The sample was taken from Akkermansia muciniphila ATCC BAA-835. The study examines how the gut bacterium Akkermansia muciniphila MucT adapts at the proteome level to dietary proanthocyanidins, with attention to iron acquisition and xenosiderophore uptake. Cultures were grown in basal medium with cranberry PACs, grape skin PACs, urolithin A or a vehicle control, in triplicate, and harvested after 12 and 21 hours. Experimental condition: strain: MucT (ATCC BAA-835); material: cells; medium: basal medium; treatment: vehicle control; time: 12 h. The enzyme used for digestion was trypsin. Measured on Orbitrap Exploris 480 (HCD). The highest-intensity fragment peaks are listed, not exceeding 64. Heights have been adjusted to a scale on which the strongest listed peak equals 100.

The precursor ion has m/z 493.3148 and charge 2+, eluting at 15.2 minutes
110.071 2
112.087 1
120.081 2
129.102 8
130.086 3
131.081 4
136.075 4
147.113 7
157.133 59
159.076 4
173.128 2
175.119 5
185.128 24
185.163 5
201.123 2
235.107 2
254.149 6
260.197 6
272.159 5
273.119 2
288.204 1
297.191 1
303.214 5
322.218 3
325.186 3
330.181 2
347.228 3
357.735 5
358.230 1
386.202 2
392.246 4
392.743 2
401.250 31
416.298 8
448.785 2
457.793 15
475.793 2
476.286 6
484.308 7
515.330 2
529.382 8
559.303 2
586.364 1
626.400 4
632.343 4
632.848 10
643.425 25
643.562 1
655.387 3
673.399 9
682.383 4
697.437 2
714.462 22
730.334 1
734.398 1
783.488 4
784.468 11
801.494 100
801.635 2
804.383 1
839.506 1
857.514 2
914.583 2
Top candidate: ALSANLIRK - 90%
Calculated mass: 984.6080 Da
Error: +7.1 ppm
Share of listed intensity explained: 81%
Bond coverage: 8 of 8
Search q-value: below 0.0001
Residues whose order the peaks leave open: none
Fragment annotation:
110.071 2 ?
112.087 1 R-NH3 immonium
120.081 2 ?
129.102 8 y1-H2O
130.086 3 y1-NH3
131.081 4 internal SA-CO
136.075 4 ?
147.113 7 y1
157.133 59 a2
159.076 4 internal SA
173.128 2 internal LS-CO
175.119 5 ?
185.128 24 b2
185.163 5 ?
201.123 2 internal LS
235.107 2 ?
254.149 6 b3-H2O
260.197 6 ?
272.159 5 b3
273.119 2 internal SAN
288.204 1 ?
297.191 1 ?
303.214 5 y2
322.218 3 y5++
325.186 3 b4-H2O
330.181 2 ?
347.228 3 ?
357.735 5 y6++
358.230 1 ?
386.202 2 internal LSAN
392.246 4 y7-H2O++
392.743 2 ?
401.250 31 y7++
416.298 8 y3
448.785 2 y8-H2O++
457.793 15 y8++
475.793 2 ?
476.286 6 ?
484.308 7 p-H2O++
515.330 2 ?
529.382 8 y4
559.303 2 ?
586.364 1 ?
626.400 4 y5-NH3
632.343 4 ?
632.848 10 ?
643.425 25 y5
643.562 1 ?
655.387 3 ?
673.399 9 ?
682.383 4 ?
697.437 2 y6-NH3
714.462 22 y6
730.334 1 ?
734.398 1 ?
783.488 4 y7-H2O
784.468 11 y7-NH3
801.494 100 y7
801.635 2 ?
804.383 1 ?
839.506 1 b8
857.514 2 ?
914.583 2 y8